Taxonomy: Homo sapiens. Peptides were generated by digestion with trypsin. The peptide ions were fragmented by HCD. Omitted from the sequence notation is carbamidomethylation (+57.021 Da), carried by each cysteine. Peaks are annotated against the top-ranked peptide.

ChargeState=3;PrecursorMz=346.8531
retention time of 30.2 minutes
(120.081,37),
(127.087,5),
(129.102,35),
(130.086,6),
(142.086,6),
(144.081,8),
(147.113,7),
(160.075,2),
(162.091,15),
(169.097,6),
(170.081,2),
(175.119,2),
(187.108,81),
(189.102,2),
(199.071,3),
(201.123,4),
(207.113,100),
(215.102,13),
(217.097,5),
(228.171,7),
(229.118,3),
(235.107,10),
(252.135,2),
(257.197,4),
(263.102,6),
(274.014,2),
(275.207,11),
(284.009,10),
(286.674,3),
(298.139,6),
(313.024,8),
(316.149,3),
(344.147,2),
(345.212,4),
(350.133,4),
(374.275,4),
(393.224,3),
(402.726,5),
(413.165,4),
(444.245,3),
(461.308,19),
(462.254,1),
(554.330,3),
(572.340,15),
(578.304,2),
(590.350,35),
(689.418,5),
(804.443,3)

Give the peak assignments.
147.113 = y1, 275.207 = y2, 374.275 = y3, 461.308 = y4, 590.350 = y5, 689.418 = y6, 345.212 = y6^2+, 804.443 = y7, 402.726 = y7^2+, 235.107 = b2, 350.133 = b3, 129.102 = y1-H2O, 130.086 = y1-NH3, 257.197 = y2-H2O, 572.340 = y5-H2O, 286.674 = y5-H2O^2+, 217.097 = b2-H2O, 207.113 = a2, 169.097 = internal SV-H2O, 187.108 = internal SV, 201.123 = internal VE-CO, 215.102 = internal DV, 228.171 = internal VK, 229.118 = internal VE, 263.102 = internal FD, 298.139 = internal VES-H2O, 316.149 = internal VES, 344.147 = internal DVE, 444.245 = internal ESVK, 120.081 = immonium F

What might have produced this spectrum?
SFDVESVKK
Chance of being right: 99%

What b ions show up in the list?
b2 and b3.